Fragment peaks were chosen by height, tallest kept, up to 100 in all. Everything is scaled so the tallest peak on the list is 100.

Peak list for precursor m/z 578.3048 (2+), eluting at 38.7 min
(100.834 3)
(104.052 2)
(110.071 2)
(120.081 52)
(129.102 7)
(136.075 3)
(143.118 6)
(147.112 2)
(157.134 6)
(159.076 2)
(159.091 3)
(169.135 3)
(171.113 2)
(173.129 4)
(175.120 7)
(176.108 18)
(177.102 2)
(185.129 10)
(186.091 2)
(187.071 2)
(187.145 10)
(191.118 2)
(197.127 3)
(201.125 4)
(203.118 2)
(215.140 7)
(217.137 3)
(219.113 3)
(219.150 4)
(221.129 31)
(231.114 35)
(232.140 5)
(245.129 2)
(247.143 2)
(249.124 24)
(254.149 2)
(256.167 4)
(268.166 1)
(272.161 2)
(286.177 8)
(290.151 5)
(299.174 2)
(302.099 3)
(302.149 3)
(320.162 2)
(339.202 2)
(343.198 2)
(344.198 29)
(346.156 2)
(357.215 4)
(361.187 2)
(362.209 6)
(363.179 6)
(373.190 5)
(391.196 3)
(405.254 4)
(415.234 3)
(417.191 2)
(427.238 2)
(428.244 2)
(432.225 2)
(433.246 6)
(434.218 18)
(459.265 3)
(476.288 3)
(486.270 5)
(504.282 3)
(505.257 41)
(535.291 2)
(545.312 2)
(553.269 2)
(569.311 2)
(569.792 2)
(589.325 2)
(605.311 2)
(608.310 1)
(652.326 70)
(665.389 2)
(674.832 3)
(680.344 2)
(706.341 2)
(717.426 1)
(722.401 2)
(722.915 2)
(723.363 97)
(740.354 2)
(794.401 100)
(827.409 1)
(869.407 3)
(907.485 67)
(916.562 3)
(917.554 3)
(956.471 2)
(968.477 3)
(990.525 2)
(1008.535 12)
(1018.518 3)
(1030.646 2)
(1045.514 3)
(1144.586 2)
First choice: FTLAAFAAMGR, probability 0.99
PTMs: none; Molecular formula: C53H82N14O13S; Monoisotopic mass: 1154.5906 Da; Cleavages seen: 10 of 10; Species: Nitratidesulfovibrio vulgaris; Residues the ladder does not order: none
Ion assignments: {"794.401": "y8", "723.363": "y7", "652.326": "y6", "907.485": "y9", "120.081": "imm F", "505.257": "y5", "231.114": "b2-H2O", "221.129": "a2", "344.198": "b3-H2O", "249.124": "b2", "434.218": "y4", "1008.535": "y10", "187.145": "internal TL-CO", "185.129": "internal LA", "286.177": "internal TLA", "215.140": "internal TL", "175.120": "y1", "362.209": "b3", "433.246": "b4", "363.179": "y3", "157.134": "internal LA-CO", "290.151": "internal AAF", "486.270": "b5-H2O", "232.140": "y2", "405.254": "a4", "256.167": "internal LAA", "357.215": "internal TLAA", "415.234": "b4-H2O", "504.282": "b5", "219.113": "internal AF", "476.288": "a5", "197.127": "internal TL-H2O", "346.156": "y3-NH3", "417.191": "y4-NH3", "361.187": "internal AAFA", "569.792": "precursor-NH3^2", "191.118": "internal AF-CO", "104.052": "imm M", "990.525": "y10-H2O", "706.341": "y7-NH3", "268.166": "internal TLA-H2O"}

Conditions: Species listed for the study: Nitratidesulfovibrio vulgaris str. Hildenborough and Methanococcus maripaludis S2. Conditions of this sample: material: whole cells; medium: CCMA medium, anaerobic, 37 °C; time: stationary phase. The protease used was trypsin. Spectra were recorded on Orbitrap Exploris 480 using HCD fragmentation.